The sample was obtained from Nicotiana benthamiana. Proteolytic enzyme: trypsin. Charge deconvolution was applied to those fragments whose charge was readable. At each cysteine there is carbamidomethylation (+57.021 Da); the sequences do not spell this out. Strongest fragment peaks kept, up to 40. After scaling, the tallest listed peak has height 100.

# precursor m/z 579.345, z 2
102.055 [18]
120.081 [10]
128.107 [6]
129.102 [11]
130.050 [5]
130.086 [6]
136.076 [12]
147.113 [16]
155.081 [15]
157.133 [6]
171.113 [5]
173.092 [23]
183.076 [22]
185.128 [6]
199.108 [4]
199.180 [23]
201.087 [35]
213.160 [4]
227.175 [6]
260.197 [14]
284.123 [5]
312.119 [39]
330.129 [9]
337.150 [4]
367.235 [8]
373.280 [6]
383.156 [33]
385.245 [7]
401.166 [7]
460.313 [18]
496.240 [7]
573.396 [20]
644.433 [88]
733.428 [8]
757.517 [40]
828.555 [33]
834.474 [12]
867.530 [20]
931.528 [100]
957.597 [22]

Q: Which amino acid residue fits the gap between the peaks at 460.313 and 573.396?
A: The residue matching the gap of 113.083 is leucine or isoleucine (L/I), residue mass 113.084.

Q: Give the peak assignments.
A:
* 147.113 = y1
* 260.197 = y2
* 373.280 = y3
* 460.313 = y4
* 573.396 = y5
* 644.433 = y6
* 757.517 = y7
* 828.555 = y8
* 957.597 = y9
* 201.087 = b2
* 330.129 = b3
* 401.166 = b4
* 129.102 = y1-H2O
* 130.086 = y1-NH3
* 183.076 = b2-H2O
* 312.119 = b3-H2O
* 383.156 = b4-H2O
* 496.240 = b5-H2O
* 102.055 = a1
* 173.092 = a2
* 157.133 = int(AI-CO)
* 185.128 = int(AI)
* 199.180 = int(IL-CO)
* 227.175 = int(IL)
* 385.245 = int(IALS)

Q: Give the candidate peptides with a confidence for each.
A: EAEAIALSILK
Est. probability: 0.90
Other possibilities: -

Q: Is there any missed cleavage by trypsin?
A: No site was missed.

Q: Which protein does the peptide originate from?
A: Proteasome subunit alpha type (LOC104236604, A0A1U7XDB3, Nicotiana sylvestris), residues 191 to 201 (not unique: other genes encoding it, 2).

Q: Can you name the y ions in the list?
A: y1, y2, y3, y4, y5, y6, y7, y8 and y9.

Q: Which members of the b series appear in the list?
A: b2, b3 and b4.